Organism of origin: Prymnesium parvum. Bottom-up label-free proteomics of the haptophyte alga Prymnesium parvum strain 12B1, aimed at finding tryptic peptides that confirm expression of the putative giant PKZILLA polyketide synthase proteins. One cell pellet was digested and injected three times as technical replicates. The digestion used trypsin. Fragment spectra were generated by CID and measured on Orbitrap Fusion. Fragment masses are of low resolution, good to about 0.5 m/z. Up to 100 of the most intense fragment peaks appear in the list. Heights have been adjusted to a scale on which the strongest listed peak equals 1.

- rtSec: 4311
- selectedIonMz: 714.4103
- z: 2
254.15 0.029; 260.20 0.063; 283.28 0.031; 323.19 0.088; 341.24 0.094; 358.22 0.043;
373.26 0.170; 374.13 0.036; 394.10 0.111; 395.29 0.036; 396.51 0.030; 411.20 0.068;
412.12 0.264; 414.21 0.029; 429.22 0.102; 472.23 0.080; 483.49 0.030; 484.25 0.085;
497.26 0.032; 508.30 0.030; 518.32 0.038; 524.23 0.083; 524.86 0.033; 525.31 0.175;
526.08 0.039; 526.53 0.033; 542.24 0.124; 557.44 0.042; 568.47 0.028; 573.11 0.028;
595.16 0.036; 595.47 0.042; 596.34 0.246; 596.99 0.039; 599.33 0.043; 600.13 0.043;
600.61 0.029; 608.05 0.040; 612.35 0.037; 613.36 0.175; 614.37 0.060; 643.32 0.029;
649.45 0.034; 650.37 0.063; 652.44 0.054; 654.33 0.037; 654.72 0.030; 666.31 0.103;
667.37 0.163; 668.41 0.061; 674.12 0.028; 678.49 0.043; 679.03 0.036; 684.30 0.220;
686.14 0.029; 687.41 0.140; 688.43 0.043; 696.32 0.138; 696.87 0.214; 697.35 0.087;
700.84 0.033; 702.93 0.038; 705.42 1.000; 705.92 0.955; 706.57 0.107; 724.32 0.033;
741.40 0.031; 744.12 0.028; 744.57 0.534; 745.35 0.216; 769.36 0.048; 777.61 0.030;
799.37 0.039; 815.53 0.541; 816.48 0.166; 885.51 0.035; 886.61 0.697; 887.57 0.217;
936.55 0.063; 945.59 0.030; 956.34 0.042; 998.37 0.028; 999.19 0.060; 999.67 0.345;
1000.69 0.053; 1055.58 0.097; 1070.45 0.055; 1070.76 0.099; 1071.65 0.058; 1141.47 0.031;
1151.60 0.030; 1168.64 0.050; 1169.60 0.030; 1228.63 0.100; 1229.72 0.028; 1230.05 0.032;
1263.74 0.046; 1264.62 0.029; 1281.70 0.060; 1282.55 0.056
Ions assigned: 260.20 y2 +LK | 373.26 y3 +L | 687.41 y6 +NTV | 744.57 y7 +G | 815.53 y8 +A | 886.61 y9 +A | 999.67 y10 +L | 1070.76 y11 +A | 1228.63 y13 +GT | 358.22 b4 | 429.22 b5 +A | 542.24 b6 +L | 613.36 b7 +A | 684.30 b8 +A | 741.40 b9 +G | 1055.58 b12 +NTV | 1168.64 b13 +L | 1281.70 b14 +L | 341.24 b4-NH3 | 411.20 b5-H2O | 412.12 b5-NH3 | 524.23 b6-H2O | 525.31 b6-NH3 | 596.34 b7-NH3 | 666.31 b8-H2O | 667.37 b8-NH3 | 724.32 b9-NH3 | 1151.60 b13-NH3 | 1263.74 b14-H2O | 705.42 p-H2O++ | 374.13 y3 13C | 614.37 b7 13C | 668.41 b8-NH3 13C | 688.43 y6 13C | 816.48 y8 13C | 887.57 y9 13C | 1000.69 y10 13C | 1071.65 y11 13C | 1169.60 b13 13C | 1229.72 y13 13C | 1282.55 b14 13C
Best match: QAGTALAAGNTVLLK, 0.99
Mods: none; Elemental formula: C62H110N18O20; Monoisotopic mass: 1426.8144 Da; Bonds covered: 10 of 14; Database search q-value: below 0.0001; Protein match: Aldehyde dehydrogenase domain-containing protein (AB1Y20_019788, A0AB34JST0); Organism: Prymnesium parvum; Stretches of unproven order: Q1-A2, G3-T4, N10-V12